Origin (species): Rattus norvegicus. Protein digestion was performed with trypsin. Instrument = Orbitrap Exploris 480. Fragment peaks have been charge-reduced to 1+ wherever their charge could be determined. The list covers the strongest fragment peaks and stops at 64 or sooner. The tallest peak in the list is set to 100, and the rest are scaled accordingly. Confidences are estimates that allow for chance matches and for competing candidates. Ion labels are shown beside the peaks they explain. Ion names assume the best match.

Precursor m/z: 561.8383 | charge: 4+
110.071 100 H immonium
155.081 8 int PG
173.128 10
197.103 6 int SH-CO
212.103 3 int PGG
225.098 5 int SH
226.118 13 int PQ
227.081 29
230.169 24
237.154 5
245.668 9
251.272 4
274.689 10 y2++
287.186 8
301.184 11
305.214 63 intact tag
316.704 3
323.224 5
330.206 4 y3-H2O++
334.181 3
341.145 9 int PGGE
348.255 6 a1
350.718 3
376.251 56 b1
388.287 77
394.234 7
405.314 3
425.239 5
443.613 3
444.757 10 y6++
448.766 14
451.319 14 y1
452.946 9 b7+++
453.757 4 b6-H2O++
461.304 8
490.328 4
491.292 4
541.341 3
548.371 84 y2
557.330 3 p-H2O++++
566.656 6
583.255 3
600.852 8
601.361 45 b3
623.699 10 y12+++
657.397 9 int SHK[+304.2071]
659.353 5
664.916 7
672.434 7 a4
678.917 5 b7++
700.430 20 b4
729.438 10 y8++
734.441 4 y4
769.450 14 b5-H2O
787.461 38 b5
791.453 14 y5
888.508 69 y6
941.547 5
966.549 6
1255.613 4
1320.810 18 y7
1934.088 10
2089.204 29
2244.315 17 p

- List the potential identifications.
  [+304.2071]-APQVSHK[+304.2071]PGGEPK[+304.2071]
Confidence: very high, 99%

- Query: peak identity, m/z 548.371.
  Ion: y2. m/z: 548.371. Corresponds to the last 2 residues (PK), charge 1+.

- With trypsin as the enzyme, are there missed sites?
  It has none.

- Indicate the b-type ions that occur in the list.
  b1, b3, b4, b5 and b7.

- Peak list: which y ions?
  y1, y2, y4, y5, y6, y7, y8 and y12.